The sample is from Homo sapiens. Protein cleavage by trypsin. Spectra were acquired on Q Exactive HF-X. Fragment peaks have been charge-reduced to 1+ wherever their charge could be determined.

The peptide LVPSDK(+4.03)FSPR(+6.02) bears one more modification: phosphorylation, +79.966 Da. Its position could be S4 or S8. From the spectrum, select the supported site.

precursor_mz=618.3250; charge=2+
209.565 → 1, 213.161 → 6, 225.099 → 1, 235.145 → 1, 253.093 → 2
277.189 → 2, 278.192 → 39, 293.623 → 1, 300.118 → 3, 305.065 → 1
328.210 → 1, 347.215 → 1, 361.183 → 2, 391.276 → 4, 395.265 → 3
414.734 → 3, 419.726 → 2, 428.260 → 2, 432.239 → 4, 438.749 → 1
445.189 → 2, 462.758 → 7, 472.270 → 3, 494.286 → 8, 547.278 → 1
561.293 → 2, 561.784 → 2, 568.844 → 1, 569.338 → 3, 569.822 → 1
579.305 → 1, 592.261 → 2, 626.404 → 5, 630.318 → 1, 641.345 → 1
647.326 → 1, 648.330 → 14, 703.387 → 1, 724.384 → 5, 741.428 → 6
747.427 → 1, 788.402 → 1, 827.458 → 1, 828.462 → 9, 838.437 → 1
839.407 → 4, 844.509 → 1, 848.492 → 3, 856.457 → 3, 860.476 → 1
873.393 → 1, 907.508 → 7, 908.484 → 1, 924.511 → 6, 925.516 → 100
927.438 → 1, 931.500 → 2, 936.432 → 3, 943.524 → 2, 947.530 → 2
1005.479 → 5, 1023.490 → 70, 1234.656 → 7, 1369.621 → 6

S8 carries the modification: LVPSDK(+4.03)FS(+79.97)PR(+6.02). For y3 at 445.189, y5 at 724.384 and y6 at 839.407, S8 gives a match and placement on S4 gives none.

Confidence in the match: 99%
Peak assignments:
925.52 y8-H3PO4
1023.49 y8
278.19 y2
828.46 y7-H3PO4
494.29 y4-H3PO4
741.43 y6-H3PO4
213.16 b2
1005.48 y8-H2O
626.40 y5-H3PO4
724.38 y5
839.41 y6
432.24 internal-PSDK(+4.03)
300.12 internal-PSD
414.73 y7-H3PO4²⁺
569.34 precursor-H3PO4²⁺
561.78 y9²⁺
445.19 y3
592.26 y4
860.48 b8-H3PO4
579.31 internal-PSDK(+4.03)F
347.22 y3-H3PO4